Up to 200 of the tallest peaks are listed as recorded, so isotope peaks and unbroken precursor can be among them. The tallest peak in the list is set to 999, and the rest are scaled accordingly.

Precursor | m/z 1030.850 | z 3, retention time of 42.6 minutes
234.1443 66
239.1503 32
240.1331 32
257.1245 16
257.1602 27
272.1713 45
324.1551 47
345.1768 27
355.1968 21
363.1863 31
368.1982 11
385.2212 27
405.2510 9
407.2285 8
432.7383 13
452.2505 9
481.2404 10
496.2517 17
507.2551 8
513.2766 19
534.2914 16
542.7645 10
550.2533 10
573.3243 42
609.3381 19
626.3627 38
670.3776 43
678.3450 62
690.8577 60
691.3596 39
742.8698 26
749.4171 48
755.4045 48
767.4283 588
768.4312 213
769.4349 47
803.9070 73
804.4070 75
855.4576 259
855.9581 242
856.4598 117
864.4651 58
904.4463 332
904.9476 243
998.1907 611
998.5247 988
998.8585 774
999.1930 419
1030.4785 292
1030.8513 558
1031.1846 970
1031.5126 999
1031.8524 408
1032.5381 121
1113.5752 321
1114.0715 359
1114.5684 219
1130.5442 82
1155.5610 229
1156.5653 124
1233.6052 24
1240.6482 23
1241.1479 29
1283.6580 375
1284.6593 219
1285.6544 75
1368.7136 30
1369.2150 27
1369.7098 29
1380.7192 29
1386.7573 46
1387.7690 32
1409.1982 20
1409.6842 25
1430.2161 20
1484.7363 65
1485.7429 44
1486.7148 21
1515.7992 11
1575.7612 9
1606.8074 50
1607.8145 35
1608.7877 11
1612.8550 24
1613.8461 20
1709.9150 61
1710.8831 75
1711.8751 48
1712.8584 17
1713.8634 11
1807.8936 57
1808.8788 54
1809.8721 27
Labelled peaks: 234.1443 y2 +SK, 363.1863 y3 +E, 573.3243 y5 +PI, 670.3776 y6 +P, 767.4283 y7 +P, 1130.5442 y10 +PVS(ph), 1484.7363 y13 +PEK, 742.8698 y13++, 1807.8936 y16 +PPE, 904.4463 y16++, 257.1602 b2 +KQ, 385.2212 b3 +Q, 513.2766 b4 +Q, 626.3627 b5 +L, 755.4045 b6 +E, 542.7645 b9++ +EEA, 1155.5610 b10 +A, 1283.6580 b11 +K, 1380.7192 b12 +P, 690.8577 b12++, 1606.8074 b14 +PE, 803.9070 b14++, 345.1768 y3-H2O, 749.4171 y7-H2O, 1386.7573 y13-H3PO4, 1515.7992 y14-H3PO4, 1612.8550 y15-H3PO4, 1709.9150 y16-H3PO4, 855.4576 y16-H3PO4++, 1368.7136 y25-H3PO4++, 239.1503 b2-H2O, 240.1331 b2-NH3, 496.2517 b4-NH3, 609.3381 b5-NH3, 1113.5752 b20-H3PO4++, 998.1907 precursor-H3PO4+++, 1030.8513 precursor+++, 257.1245 internal-QQ, 324.1551 internal-PPE, 355.1968 internal-PEK, 405.2510 internal-PPPI, 452.2505 internal-KPPE, 534.2914 internal-PPPIE, 550.2533 internal-PPEPE, 678.3450 internal-PPEPEK, 691.3596 b12++ isotope, 768.4312 y7 isotope, 769.4349 y7 2nd isotope, 804.4070 b14++ isotope, 855.9581 y16-H3PO4++ isotope, 856.4598 y16-H3PO4++ 2nd isotope, 904.9476 y16++ isotope, 998.5247 precursor-H3PO4+++ isotope, 998.8585 precursor-H3PO4+++ 2nd isotope, 999.1930 precursor-H3PO4+++ 3rd isotope, 1031.1846 precursor+++ isotope, 1031.5126 precursor+++ 2nd isotope, 1031.8524 precursor+++ 3rd isotope, 1114.0715 b20-H3PO4++ isotope, 1114.5684 b20-H3PO4++ 2nd isotope, 1156.5653 b10 isotope, 1284.6593 b11 isotope, 1285.6544 b11 2nd isotope, 1369.2150 y25-H3PO4++ isotope, 1369.7098 y25-H3PO4++ 2nd isotope, 1387.7690 y13-H3PO4 isotope, 1485.7429 y13 isotope, 1607.8145 b14 isotope, 1613.8461 y15-H3PO4 isotope
Interpretation: KQQQLEEEAAKPPEPEKPVS(ph)PPPIESK
Probability: 0.98
Formula: C133H217N34O48P | Cleavages seen: 16 of 26 | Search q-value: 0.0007 | Source protein: Nuclear receptor corepressor 2 (Ncor2, Q9WU42) | Protein's organism: Mus musculus

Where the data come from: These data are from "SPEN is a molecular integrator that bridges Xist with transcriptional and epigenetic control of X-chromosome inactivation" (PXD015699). The sample under study is from Mus musculus. Sample details: material: nuclear extract; extract: GFP-trap immunoprecipitate. Enzyme: trypsin. Fragmentation was carried out by HCD, with Q Exactive HF-X as the instrument.